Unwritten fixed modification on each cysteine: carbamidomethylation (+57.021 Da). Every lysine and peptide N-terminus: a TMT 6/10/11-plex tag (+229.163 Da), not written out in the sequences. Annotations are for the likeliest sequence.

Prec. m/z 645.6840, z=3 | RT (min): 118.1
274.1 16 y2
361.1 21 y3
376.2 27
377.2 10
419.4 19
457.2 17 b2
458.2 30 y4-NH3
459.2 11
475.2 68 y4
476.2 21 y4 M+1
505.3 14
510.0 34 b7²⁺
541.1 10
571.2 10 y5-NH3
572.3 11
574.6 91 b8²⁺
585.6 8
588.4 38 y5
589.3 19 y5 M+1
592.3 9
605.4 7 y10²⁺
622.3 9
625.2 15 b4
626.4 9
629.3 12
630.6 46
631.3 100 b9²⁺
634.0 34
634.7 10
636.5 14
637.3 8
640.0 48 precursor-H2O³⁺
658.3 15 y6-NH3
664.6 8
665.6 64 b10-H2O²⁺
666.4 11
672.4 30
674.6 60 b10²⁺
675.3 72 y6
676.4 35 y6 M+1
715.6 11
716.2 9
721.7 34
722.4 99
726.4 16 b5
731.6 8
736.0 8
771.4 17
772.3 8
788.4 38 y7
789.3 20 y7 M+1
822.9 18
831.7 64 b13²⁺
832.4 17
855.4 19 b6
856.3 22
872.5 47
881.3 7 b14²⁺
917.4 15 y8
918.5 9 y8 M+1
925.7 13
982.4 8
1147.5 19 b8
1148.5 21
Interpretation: LNPATEYEISLNSVR
Estimated confidence: 0.99
Chemical formula: C82[13C]4H140N21[15N]O28
Cleavages seen: 12 of 14
Protein: Tenascin-R (TNR, Q92752)
Location: 923-937
Protein's organism: Homo sapiens
Residues the ladder does not order: L1-N2, P3-A4

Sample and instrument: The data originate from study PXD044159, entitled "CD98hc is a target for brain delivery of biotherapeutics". Biological source: Homo sapiens. Digestion of the proteins employed trypsin. The spectra come from Orbitrap Fusion, and fragmentation was by CID. The fragment scans are low resolution (about ±0.5 m/z).